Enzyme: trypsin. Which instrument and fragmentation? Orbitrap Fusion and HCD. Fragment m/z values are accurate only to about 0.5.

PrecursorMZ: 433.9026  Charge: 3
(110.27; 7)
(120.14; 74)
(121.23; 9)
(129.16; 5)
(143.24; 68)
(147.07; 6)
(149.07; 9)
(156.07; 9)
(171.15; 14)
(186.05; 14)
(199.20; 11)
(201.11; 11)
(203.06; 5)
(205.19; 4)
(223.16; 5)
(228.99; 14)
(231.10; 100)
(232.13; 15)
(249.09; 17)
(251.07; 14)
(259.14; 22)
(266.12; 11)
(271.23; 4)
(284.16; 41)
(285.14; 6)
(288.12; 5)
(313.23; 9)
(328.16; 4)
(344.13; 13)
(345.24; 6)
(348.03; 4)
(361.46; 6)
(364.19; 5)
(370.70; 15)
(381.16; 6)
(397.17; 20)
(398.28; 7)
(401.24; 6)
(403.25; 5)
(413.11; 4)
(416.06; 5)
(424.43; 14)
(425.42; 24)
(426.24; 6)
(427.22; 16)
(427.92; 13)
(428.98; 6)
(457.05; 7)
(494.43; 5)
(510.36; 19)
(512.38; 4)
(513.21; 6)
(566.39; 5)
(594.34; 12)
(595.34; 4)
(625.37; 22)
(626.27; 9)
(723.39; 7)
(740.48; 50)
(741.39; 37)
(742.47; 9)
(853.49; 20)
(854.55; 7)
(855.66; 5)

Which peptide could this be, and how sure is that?
EFGLIDDILHK
Reliability: almost certain

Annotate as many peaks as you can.
* 147.07 = y1
* 284.16 = y2
* 397.17 = y3
* 199.20 = y3^2+
* 510.36 = y4
* 625.37 = y5
* 313.23 = y5^2+
* 740.48 = y6
* 370.70 = y6^2+
* 853.49 = y7
* 427.22 = y7^2+
* 512.38 = y9^2+
* 129.16 = y1-H2O
* 266.12 = y2-H2O
* 723.39 = y6-NH3
* 259.14 = b2-H2O
* 249.09 = a2
* 120.14 = imm. F
* 398.28 = y3 isotope
* 626.27 = y5 isotope
* 854.55 = y7 isotope

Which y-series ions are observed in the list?
y1, y2, y3, y4, y5, y6, y7 and y9.